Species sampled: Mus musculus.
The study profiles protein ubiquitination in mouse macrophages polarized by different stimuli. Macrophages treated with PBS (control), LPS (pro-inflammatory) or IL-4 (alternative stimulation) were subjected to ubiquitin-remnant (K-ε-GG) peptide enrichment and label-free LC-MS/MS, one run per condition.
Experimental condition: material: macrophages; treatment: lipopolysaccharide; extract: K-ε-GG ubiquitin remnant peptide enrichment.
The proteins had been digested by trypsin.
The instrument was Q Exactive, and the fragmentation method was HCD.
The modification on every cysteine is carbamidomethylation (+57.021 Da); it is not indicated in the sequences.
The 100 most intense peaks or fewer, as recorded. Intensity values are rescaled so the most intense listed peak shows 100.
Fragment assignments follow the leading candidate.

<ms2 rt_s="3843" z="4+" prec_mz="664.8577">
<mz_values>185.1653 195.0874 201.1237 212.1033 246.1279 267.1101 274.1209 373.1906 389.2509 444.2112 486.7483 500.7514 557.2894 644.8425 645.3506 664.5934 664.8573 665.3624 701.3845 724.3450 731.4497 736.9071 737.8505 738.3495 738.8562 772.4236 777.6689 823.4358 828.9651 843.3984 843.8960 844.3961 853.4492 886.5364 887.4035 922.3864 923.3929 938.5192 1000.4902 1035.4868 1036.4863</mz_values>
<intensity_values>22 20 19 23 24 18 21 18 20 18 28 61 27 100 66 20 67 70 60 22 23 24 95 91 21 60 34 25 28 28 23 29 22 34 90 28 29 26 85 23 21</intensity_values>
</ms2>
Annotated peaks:
b7++: 444.21
b8++: 500.75
b9++: 557.29
y13++: 644.84
precursor++++: 664.86
y14++: 701.38
b6+: 724.35
y15++: 736.91
y16++: 772.42
y17++: 828.97
y8+: 886.54
b7+: 887.40
b8+: 1000.49
Suggested sequence: M[Oxidation]RYVASYLLAALGGNSSPSAKDIKK (strong)
Mods: oxidation on M1; Chemical formula: C117H194N32O36S; Monoisotopic mass: 2655.4054 Da; Error: -1.4 ppm; Share of listed intensity explained: 43%; Cleavages seen: 8 of 24; Measured neutral mass: 2655.402 Da; Order taken from the database: M1-S6, G13-S17, P18-K25